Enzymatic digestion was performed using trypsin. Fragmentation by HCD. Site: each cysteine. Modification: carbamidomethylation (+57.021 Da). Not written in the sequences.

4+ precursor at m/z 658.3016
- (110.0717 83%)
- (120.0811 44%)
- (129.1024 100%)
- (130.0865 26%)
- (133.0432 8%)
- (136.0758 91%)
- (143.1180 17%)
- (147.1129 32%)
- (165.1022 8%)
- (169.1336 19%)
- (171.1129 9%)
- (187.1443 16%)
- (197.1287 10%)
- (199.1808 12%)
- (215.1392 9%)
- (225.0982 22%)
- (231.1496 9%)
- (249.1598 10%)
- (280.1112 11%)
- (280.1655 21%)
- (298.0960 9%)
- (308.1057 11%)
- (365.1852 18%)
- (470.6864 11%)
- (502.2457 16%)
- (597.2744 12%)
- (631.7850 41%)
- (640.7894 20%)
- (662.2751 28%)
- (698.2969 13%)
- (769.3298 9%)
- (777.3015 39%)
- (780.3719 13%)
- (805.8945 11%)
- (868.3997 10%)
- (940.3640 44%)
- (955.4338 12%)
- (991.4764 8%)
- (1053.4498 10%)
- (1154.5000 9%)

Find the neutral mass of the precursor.
2629.177 Da, found by subtracting 1.00728 from the m/z and multiplying the difference by 4.

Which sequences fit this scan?
KFCFDAVSHTSPVTLYDCHSMK
Certainty: very strong

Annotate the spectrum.
129.1024 is y1-18, 136.0758 is imm Y, 110.0717 is imm H, 940.3640 is y7, 120.0811 is imm F, 631.7850 is b11-18(2+), 777.3015 is y6, 147.1129 is y1, 662.2751 is y5, 130.0865 is y1-17, 225.0982 is internal SH, 640.7894 is b11(2+), 169.1336 is internal PV-28, 365.1852 is y3, 143.1180 is internal AV-28, 187.1443 is internal TL-28, 502.2457 is y4, 780.3719 is b14-18(2+), 698.2969 is b5, 597.2744 is b10(2+), 955.4338 is b8, 308.1057 is internal FC, 280.1112 is internal FC-28, 470.6864 is y7(2+), 197.1287 is internal PV, 868.3997 is b7, 1053.4498 is y8, 298.0960 is internal CH, 1154.5000 is y9, 171.1129 is internal AV, 215.1392 is internal TL, 769.3298 is b6, 133.0432 is imm C(cam)

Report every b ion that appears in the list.
b5, b6, b7, b8, b10 and b11.

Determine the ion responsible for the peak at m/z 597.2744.
m/z 597.2744 is b10(2+): the first 10 residues (KFCFDAVSHT), charge 2+.